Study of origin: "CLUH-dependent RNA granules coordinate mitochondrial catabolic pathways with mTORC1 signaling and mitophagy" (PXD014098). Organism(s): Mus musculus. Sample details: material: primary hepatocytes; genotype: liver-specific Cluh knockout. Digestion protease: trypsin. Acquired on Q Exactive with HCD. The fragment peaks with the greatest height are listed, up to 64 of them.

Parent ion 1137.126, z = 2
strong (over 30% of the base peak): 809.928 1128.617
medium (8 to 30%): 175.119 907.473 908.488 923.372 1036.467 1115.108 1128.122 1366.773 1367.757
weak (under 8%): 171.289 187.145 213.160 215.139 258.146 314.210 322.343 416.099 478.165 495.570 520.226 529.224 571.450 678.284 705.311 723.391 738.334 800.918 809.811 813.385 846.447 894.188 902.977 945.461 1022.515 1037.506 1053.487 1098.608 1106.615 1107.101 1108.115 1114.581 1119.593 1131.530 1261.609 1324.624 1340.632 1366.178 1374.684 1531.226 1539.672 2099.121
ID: TLVLLDNLNVRDTHSLFFR, probability 0.90
Calculated monoisotopic mass: 2272.2328 Da | Matched intensity: 60% | Backbone bonds with an ion: 7 of 18 | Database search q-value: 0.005 | Species: Mus musculus | Neutral mass: 2272.237 Da
Labelled peaks:
m/z 809.93: y_13^2+
m/z 1128.62: parent-17^2+
m/z 907.47: y_7
m/z 1128.12: parent-18^2+
m/z 1366.77: b_12
m/z 175.12: y_1
m/z 2099.12: b_18
m/z 1022.52: y_8
m/z 1374.68: y_11-17
m/z 187.15: a_2
m/z 800.92: y_13-18^2+
m/z 846.45: b_15^2+
m/z 213.16: internal-LV
m/z 215.14: b_2
m/z 314.21: b_3